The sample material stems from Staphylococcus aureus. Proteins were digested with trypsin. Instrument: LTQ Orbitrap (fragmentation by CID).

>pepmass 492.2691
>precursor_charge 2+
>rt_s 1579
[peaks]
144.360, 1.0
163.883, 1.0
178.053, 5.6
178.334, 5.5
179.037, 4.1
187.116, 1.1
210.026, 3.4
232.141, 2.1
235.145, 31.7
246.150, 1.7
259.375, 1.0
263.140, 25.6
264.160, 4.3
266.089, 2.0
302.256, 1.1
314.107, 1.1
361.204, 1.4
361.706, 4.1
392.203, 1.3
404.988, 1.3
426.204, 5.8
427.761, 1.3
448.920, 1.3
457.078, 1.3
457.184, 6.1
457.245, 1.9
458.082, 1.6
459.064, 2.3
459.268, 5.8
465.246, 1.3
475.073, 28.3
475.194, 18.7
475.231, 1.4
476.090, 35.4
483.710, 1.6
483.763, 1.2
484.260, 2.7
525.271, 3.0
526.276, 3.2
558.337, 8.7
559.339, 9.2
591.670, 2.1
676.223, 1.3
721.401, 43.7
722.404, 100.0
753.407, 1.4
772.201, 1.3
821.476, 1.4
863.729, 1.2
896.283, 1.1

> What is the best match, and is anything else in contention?
1. YVYVNLGR [0.98]

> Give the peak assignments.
{"y6": 721.401, "a2": 235.145, "b2": 263.140, "y5": 558.337, "b3": 426.204, "y4": 459.268, "b4": 525.271, "y2": 232.141, "y6^2": 361.204}

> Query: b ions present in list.
b2, b3 and b4.

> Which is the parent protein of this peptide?
Transcription termination/antitermination protein NusA (nusA, A0A6G4QKM0), residues 150 to 157 (not unique: other genes encoding it, 1).

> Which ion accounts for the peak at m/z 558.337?
m/z 558.337 is identified as y5, representing the last 5 residues (VNLGR), charge 1+.